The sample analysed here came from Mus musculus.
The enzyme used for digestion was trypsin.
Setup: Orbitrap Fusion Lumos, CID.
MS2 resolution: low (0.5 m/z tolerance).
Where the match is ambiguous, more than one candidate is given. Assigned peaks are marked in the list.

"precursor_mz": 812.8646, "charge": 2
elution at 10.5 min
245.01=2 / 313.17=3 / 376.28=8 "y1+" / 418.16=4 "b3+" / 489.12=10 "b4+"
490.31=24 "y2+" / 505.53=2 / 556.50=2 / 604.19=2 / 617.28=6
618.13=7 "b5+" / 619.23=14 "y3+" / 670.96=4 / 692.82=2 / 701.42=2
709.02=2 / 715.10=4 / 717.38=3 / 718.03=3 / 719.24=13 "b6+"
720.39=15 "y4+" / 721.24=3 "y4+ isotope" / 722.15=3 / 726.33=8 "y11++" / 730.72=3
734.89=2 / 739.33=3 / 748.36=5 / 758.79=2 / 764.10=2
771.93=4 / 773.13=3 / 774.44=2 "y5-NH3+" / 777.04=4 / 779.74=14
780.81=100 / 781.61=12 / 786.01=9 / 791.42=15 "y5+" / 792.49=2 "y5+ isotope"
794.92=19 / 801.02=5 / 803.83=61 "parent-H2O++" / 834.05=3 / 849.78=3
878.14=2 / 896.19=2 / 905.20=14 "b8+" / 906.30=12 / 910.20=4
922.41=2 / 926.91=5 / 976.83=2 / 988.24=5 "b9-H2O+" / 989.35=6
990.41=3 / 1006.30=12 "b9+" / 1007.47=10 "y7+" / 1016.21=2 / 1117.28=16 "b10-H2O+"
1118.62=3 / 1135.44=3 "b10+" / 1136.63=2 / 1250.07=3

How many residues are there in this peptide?
A total of 12 residues.

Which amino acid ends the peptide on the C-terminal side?
Residue: lysine (K).

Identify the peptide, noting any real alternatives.
* (ac)-MDEAETDATENK(tmt)	secure, 99%

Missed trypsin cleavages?
None.